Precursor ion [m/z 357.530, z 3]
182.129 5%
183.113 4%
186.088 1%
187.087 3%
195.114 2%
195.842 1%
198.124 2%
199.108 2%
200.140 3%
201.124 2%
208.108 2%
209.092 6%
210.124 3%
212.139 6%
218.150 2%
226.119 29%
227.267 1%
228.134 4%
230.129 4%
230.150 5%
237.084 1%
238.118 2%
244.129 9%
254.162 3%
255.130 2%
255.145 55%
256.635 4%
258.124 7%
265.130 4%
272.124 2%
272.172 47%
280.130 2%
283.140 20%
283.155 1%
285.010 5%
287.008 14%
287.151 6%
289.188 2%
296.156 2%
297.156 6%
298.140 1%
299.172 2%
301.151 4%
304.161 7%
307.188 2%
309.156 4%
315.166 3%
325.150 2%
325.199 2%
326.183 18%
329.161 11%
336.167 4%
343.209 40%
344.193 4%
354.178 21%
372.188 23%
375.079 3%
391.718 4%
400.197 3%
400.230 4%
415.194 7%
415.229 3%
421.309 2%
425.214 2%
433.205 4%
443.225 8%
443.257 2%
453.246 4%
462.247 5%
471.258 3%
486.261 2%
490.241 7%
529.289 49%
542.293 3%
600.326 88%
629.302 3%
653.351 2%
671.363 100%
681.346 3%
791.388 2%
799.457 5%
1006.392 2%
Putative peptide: VGDKAAWAPR - 0.99
Formula: C48H75N15O13 | Calculated mass: 1069.5669 Da | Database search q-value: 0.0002 | From protein: Cytochrome c-555 (CT0075, Q8KG93) | Location: 50-59 | Protein's organism: Chlorobaculum tepidum | Order not fixed by the main ion series: G2-D3, P9-R10
Fragment annotation:
y6: 671.363
y5: 600.326
y2-NH3: 255.145
y4: 529.289
y2: 272.172
y3: 343.209
int GDKA: 372.188
y3-NH3: 326.183
int AAW: 329.161
a3: 244.129
int AW: 258.124
y7: 799.457
int GDK: 301.151
int AW-CO: 230.129
y7 2+: 400.230
b5-H2O: 453.246
y4-NH3 2+: 256.635
y7-NH3 2+: 391.718
y2-H2O: 254.162
int AAWA: 400.197
b5: 471.258
b6: 542.293
int KA: 200.140
int DKA: 315.166
b3: 272.124
y9 2+: 486.261
y3-H2O: 325.199

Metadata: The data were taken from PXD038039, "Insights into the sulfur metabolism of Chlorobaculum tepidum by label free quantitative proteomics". The material is from Chlorobaculum tepidum TLS. Conditions of this sample: material: extracellular sulfur globules; time: 40 hours post incubation. The enzyme used for digestion was trypsin. Peptides were fragmented with HCD.